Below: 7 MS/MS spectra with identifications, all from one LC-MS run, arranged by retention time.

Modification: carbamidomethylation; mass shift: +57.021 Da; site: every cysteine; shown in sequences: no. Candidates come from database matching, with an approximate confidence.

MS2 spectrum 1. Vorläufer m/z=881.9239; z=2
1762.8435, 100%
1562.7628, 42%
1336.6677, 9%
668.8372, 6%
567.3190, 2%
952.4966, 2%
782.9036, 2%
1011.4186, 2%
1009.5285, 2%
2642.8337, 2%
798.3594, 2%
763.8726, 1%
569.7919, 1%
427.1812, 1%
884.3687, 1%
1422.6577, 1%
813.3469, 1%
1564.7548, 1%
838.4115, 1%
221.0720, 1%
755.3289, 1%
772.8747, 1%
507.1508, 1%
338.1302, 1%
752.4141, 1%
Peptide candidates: {"AEPEPTEGAEGKPEPPK": "confident"}
Fragment matches: b4+ at 427.18; y5+ at 567.32; y11++ at 569.79; y13++ at 668.84; y15-H2O++ at 772.87; y9+ at 952.50; y10+ at 1009.53; b10+ at 1011.42; y13+ at 1336.67; b14+ at 1422.66; y15+ at 1562.76; precursor+ at 1762.84

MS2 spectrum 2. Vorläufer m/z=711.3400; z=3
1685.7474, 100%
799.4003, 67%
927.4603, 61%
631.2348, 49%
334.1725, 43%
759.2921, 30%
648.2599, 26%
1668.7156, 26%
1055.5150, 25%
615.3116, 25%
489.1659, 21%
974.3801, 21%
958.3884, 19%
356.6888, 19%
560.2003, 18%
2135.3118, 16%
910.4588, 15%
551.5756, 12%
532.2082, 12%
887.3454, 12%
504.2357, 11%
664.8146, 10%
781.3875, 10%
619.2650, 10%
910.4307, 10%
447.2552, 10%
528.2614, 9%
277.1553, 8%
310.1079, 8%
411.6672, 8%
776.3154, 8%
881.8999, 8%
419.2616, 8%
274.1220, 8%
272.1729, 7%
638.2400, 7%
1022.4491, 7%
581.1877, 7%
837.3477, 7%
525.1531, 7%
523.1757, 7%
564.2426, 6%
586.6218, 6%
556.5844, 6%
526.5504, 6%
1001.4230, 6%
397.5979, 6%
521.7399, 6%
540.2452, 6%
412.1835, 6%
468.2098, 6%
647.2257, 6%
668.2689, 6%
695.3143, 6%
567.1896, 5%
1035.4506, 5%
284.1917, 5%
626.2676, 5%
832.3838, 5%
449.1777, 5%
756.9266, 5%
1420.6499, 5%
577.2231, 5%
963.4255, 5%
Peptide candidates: {"VAYIPDEM[Oxidation]AAQQSPSQQPR": "fairly confident"}
Fragment matches: y2+ at 272.17; YI internal at 277.16; b3+ at 334.17; y6++ at 356.69; a4+ at 419.26; b4+ at 447.26; y9++ at 528.26; PDEM[Oxidation]A internal at 560.20; y5+ at 615.31; PDEM[Oxidation]AA internal at 631.23; y7-H2O+ at 781.39; y7+ at 799.40; y8-NH3+ at 910.43; y8+ at 927.46; y9+ at 1055.52; b13+ at 1420.65; y15-NH3+ at 1668.72; y15+ at 1685.75

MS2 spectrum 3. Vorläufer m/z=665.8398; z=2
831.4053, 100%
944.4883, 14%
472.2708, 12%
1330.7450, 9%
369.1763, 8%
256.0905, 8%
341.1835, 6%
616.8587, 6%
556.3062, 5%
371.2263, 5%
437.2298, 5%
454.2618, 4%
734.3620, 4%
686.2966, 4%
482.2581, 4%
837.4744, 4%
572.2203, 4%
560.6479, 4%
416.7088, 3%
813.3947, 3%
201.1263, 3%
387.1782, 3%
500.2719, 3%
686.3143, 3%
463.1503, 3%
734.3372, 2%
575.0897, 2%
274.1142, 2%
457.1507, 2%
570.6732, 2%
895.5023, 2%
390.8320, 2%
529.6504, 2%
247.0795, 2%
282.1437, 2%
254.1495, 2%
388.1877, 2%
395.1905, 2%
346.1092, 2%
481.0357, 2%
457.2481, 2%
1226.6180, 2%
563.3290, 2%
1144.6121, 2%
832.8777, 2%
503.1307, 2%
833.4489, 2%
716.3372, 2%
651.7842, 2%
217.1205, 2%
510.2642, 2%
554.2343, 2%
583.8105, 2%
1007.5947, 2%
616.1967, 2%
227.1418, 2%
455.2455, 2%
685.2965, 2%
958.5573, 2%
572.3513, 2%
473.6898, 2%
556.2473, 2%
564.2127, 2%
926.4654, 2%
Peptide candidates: {"GESLLPSEEELK": "fairly confident"}
Fragment matches: b3-H2O+ at 256.09; b4-H2O+ at 369.18; y3-H2O+ at 371.23; b5-H2O+ at 482.26; b5+ at 500.27; PSEEE internal at 572.22; y6-H2O+ at 716.34; y6+ at 734.36; b8+ at 813.39; y7+ at 831.41; y8-H2O+ at 926.47; y8+ at 944.49; y10+ at 1144.61

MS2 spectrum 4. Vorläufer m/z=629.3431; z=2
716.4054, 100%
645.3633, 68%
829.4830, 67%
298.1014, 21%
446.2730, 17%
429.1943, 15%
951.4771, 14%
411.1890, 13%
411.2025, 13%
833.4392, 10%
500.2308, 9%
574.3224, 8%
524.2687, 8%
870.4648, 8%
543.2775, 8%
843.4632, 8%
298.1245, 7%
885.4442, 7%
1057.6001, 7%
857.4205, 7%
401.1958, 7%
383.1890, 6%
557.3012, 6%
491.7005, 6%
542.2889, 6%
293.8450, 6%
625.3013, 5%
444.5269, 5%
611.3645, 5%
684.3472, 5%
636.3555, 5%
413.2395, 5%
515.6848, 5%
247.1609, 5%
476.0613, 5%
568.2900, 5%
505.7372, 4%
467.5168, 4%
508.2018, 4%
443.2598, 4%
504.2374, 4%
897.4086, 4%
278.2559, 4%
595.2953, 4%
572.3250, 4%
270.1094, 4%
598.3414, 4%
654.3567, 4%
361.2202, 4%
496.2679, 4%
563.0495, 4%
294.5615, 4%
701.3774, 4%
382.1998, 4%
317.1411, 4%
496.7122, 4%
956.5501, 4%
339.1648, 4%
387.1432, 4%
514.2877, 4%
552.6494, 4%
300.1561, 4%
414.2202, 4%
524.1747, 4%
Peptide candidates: {"EADLLAAQSLAR": "confident"}
Fragment matches: b3-H2O+ at 298.10; b4-H2O+ at 411.19; ADLL internal at 413.24; b4+ at 429.19; y4+ at 446.27; b5-H2O+ at 524.27; b5+ at 542.29; y5-NH3+ at 557.30; y5+ at 574.32; b6-H2O+ at 595.30; y6+ at 645.36; b7+ at 684.35; y7+ at 716.41; y8+ at 829.48; y10+ at 1057.60

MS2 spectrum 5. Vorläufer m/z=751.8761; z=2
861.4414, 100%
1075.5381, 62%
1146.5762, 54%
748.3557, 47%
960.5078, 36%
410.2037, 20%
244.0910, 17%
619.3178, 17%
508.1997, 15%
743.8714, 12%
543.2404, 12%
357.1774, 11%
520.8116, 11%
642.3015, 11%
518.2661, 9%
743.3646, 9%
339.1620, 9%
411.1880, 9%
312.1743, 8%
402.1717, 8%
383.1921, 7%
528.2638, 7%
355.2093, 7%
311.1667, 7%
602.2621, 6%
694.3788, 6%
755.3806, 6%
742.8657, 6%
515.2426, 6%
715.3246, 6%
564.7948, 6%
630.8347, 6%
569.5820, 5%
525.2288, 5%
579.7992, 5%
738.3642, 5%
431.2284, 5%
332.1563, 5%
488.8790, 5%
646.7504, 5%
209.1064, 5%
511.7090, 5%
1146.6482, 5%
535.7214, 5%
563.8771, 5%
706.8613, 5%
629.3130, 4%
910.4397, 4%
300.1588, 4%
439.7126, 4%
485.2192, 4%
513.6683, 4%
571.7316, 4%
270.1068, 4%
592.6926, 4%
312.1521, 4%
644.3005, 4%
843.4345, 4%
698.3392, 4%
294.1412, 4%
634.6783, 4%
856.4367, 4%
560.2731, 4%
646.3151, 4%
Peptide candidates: {"ENIADVLETYHAK": "confident"}
Fragment matches: b2+ at 244.09; b3-H2O+ at 339.16; y3+ at 355.21; b3+ at 357.18; b4-H2O+ at 410.20; b4-NH3+ at 411.19; y7++ at 431.23; a5+ at 515.24; y4+ at 518.27; b5-H2O+ at 525.23; b5+ at 543.24; y10-H2O++ at 564.79; y5+ at 619.32; b6+ at 642.30; b7-NH3+ at 738.36; precursor-H2O++ at 742.87; precursor-NH3++ at 743.36; precursor-NH3++ M+1 at 743.87; y6+ at 748.36; b7+ at 755.38; y7-H2O+ at 843.43; y7+ at 861.44; y8+ at 960.51; y9+ at 1075.54; y10+ at 1146.58

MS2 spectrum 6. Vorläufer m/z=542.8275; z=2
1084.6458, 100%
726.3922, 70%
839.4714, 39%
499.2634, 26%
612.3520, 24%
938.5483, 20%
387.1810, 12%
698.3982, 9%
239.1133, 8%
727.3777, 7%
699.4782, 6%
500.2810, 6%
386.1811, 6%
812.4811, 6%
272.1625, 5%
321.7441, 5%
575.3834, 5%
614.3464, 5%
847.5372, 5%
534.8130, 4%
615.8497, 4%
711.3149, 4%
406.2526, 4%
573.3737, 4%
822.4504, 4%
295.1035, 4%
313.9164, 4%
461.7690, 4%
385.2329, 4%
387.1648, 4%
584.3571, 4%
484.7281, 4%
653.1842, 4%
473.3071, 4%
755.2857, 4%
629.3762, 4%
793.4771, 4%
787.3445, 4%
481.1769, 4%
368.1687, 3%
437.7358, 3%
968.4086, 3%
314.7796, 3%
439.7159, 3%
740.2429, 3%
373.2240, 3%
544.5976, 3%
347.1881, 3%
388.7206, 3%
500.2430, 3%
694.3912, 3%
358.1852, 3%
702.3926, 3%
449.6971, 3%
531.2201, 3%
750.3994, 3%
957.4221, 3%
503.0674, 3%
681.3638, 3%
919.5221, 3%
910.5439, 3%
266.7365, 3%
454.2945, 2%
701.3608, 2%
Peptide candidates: {"HTFRRIVR": "fairly confident"}
Fragment matches: b2+ at 239.11; a3+ at 358.19; b3-H2O+ at 368.17; b3+ at 386.18; b5-NH3+ at 681.36; b5+ at 698.40; y5+ at 699.48; b6-H2O+ at 793.48; b7+ at 910.54

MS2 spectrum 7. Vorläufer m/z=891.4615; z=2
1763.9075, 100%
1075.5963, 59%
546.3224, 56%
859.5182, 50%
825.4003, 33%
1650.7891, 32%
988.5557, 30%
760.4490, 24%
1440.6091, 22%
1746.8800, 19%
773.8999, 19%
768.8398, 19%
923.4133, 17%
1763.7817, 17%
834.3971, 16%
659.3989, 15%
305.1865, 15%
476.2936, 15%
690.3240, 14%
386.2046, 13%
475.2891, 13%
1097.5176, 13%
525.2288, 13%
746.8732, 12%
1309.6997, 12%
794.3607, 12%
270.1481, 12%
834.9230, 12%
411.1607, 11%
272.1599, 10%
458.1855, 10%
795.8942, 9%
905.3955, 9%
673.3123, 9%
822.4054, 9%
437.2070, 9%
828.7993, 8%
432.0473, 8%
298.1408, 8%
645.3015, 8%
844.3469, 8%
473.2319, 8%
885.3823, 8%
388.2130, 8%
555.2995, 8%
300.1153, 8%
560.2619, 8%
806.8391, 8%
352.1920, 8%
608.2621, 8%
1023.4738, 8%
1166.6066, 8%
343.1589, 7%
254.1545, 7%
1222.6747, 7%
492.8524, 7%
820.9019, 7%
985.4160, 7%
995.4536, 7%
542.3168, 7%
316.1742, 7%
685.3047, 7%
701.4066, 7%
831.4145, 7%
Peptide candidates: {"LSANSSFSEVTLAGLASK": "confident"}
Fragment matches: b3-H2O+ at 254.15; b3+ at 272.16; y3+ at 305.19; b4+ at 386.20; b5+ at 473.23; y5+ at 475.29; y6+ at 546.32; b6+ at 560.26; y7+ at 659.40; y15-H2O++ at 746.87; y8+ at 760.45; b8+ at 794.36; y17++ at 834.92; y9+ at 859.52; b9-H2O+ at 905.40; b9+ at 923.41; y10+ at 988.56; y11+ at 1075.60; y12+ at 1222.67; y13+ at 1309.70

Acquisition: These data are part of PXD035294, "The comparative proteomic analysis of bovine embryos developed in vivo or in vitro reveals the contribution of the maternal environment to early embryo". organism=Bos taurus. Experimental condition: material: pool of 4 embryos; time: 8-12 cell stage. Digestion enzyme: trypsin. Spectrometer: timsTOF.